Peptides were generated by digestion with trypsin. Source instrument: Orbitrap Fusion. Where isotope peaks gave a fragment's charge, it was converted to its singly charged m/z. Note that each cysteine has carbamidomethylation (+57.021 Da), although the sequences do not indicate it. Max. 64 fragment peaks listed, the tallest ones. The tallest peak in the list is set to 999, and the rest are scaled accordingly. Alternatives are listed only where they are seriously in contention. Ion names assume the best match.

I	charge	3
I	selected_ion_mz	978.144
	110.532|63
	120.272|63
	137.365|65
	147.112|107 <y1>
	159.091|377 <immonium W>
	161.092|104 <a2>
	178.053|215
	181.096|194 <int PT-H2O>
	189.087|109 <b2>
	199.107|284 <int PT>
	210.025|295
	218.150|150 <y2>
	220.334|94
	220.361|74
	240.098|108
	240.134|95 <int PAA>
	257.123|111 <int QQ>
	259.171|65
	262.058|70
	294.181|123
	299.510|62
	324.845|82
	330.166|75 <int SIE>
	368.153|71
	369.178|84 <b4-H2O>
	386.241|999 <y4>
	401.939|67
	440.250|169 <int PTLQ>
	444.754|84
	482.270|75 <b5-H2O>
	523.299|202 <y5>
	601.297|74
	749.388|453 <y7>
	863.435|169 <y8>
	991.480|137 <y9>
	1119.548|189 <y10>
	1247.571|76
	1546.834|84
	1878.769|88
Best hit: TSPTLQQQQASIESWQQQNPEHPAAK [90%]
Modifications: none | Formula: C125H194N38O44 | Share of listed intensity explained: 68% | Bonds covered: 9 of 25 | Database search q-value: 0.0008 | Observed mass: 2931.410 Da